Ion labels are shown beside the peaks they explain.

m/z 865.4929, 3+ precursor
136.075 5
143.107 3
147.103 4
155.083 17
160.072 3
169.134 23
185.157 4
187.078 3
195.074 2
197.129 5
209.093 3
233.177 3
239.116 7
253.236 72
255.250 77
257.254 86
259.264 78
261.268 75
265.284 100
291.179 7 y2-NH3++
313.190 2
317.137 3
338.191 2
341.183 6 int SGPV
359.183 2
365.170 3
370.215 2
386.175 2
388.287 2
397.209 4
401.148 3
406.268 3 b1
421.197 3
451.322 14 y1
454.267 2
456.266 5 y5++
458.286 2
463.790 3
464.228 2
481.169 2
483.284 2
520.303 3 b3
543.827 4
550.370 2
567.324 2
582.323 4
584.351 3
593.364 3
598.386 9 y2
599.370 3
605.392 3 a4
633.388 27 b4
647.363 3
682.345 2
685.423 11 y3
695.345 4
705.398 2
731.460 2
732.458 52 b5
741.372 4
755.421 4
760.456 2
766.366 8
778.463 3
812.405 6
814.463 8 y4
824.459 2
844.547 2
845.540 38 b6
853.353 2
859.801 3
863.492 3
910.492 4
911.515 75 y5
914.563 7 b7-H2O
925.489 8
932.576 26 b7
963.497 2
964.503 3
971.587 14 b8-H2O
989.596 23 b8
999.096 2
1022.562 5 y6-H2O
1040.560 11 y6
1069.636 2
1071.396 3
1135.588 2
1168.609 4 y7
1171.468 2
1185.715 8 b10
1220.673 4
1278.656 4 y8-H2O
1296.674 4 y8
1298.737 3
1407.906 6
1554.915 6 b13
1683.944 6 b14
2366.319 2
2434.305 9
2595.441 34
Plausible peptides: {"[+304.2071]-TGGLVISGPVLQQEPESFK[+304.2071]": "high, 99%"}
Modified residues: a TMTpro tag on the N-terminus and a TMTpro tag on K19
Intensity explained: 33%
Backbone bonds with an ion: 16 of 18
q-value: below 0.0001
Source protein: StAR-related lipid transfer protein 13 (Stard13, A0A9J7JLP2)
Species: Cricetulus griseus
Measured neutral mass: 2593.457 Da
Residues whose order the peaks leave open: P9-V10

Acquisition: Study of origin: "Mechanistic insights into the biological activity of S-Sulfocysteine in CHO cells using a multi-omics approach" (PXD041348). Sample from Cricetulus griseus. Conditions of this sample: run type: fraction series; strain: CHO-K1 GS; material: cells; extract: tryptic peptides, high pH reversed-phase fraction; fraction: fraction 3. Digestion was done with trypsin. Instrument: timsTOF Pro.